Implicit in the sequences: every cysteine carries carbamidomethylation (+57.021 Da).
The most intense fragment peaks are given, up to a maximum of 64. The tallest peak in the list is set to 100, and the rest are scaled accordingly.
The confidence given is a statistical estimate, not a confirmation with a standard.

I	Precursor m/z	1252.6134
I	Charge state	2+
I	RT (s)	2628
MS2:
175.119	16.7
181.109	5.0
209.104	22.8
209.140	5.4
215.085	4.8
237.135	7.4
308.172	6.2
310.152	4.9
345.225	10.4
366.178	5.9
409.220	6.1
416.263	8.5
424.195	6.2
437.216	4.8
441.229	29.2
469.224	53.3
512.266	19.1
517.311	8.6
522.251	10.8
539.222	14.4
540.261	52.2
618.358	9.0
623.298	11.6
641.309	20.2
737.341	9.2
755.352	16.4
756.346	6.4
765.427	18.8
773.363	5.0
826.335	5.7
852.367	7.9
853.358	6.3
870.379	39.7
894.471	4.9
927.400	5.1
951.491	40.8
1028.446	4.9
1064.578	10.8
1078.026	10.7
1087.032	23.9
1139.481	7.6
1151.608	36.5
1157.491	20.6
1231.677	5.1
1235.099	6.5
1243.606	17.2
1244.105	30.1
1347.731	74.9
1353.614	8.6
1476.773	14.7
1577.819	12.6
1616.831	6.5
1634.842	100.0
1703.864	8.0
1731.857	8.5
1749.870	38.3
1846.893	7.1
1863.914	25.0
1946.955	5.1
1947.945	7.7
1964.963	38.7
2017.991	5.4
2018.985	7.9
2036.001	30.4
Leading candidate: MTVHATNN(+0.98)GTEPVSIGEFTTAGIR
Match confidence: high
Next best: none in contention
Mods: deamidation on N8; Share of listed intensity explained: 94%; Protein: Ammonia monooxygenase, subunit B (amoB, A0A0S4KWM9); Species: Candidatus Nitrospira; Measured neutral mass: 2503.212 Da; Residues whose order the peaks leave open: M1-V3, P12-V13, G22-I23
Assigned peaks: y_1 175.119; y_3 345.225; y_4 416.263; y_5 517.311; y_6 618.358; y_7 765.427; y_8 894.471; y_9 951.491; y_10 1064.578; y_11 1151.608; y_13 1347.731; y_14 1476.773; y_15 1577.819; y_16 1634.842; y_17 1749.870; y_18 1863.914; y_19 1964.963; y_20 2036.001; y_21²⁺ 1087.032; b_4 469.224; b_5 540.261; b_6 641.309; b_7 755.352; b_8 870.379; b_9 927.400; b_10 1028.446; b_11 1157.491; b_13 1353.614; y_16-H2O 1616.831; y_17-H2O 1731.857; y_18-NH3 1846.893; y_19-H2O 1946.955; y_19-NH3 1947.945; y_20-H2O 2017.991; y_20-NH3 2018.985; y_21-H2O²⁺ 1078.026; b_2-H2O 215.085; b_5-H2O 522.251; b_6-H2O 623.298; b_7-H2O 737.341; b_8-H2O 852.367; b_8-NH3 853.358; b_11-H2O 1139.481; a_4 441.229; a_5 512.266; precursor-H2O²⁺ 1243.606; precursor-NH3²⁺ 1244.105; int. HA-CO 181.109; int. HA 209.104; int. VH-CO 209.140; int. VH 237.135; int. VHA 308.172; int. HAT 310.152; int. TVHA 409.220; int. HATN 424.195

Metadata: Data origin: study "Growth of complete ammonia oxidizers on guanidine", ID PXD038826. The sample material stems from Candidatus Nitrospira inopinata. The protease used was trypsin. Instrument = Q Exactive HF; fragmentation = HCD.